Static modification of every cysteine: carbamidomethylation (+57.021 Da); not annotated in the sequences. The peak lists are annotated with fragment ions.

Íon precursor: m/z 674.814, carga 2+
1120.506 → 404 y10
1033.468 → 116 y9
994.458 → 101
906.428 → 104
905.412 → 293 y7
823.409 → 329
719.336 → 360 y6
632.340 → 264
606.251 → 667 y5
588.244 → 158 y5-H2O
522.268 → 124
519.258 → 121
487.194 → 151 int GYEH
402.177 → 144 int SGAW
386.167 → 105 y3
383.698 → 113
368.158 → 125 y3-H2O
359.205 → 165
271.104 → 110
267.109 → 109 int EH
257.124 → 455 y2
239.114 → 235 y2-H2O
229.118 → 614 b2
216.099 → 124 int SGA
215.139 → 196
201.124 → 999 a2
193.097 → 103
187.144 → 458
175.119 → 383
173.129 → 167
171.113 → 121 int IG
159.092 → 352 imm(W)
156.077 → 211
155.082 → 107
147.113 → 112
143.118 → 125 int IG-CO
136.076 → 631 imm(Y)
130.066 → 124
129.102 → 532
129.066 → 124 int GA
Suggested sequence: VESGAWIGYEHT, probability 0.99
Mods: none; Calculated monoisotopic mass: 1347.6095 Da; Explained intensity: 63%; Backbone bonds with an ion: 7 of 11; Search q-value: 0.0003; Organism: Homo sapiens; Measured neutral mass: 1347.613 Da; Cleavage: one end was not made by the enzyme

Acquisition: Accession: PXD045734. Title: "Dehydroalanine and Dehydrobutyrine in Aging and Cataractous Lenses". Taxon: Homo sapiens. Proteins were digested with trypsin. Instrument and fragmentation method: Q Exactive, HCD.